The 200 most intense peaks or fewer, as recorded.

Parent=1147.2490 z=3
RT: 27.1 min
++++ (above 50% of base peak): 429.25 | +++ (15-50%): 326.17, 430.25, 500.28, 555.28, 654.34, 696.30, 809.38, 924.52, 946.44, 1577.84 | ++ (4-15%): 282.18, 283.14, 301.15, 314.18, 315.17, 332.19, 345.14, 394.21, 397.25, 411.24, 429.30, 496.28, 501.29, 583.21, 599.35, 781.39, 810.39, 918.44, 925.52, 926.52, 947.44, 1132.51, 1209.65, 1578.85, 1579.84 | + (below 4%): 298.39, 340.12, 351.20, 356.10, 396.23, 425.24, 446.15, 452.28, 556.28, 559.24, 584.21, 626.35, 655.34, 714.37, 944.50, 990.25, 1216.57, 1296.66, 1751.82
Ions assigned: y4 (429.25), y9 (924.52), int. EVP (326.17), y5 (500.28), y4 13C (430.25), b7 (809.38), b6 (696.30), int. PLASGE (555.28), b8 (946.44), y16 (1577.84), y9 13C (925.52), y6 (599.35), y16 13C (1578.85), int. PQG (283.14), b7 13C (810.39), int. PLA (282.18), b5 (583.21), y3-NH3 (315.17), int. DGK (301.15), a8 (918.44), int. PLDVA (496.28), y4-H2O (411.24), y5 13C (501.29), y3 (332.19), y3-H2O (314.18), y12 (1209.65), b9 (1132.51), y16 13C2 (1579.84), y9 13C2 (926.52), int. ASGE (345.14), int. VPLD (425.24), y13 (1296.66), y7 (714.37), int. VAPQ (396.23), int. PLASGE 13C (556.28), b3 (340.12), int. SDNE (446.15)
Leading candidate: HSDNELLHWM[+15.9949]VALDGKPLASGEVPLDVAPQGK [0.90]
Modifications: oxidation on M10
Matched intensity: 85%
Order not shown by the fragments: H1-D3, N4-E5, M10-K16, P17-A19, G21-V23, P24-L25, Q30-K32

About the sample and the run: Cleavage enzyme: trypsin. Dissociation method: HCD.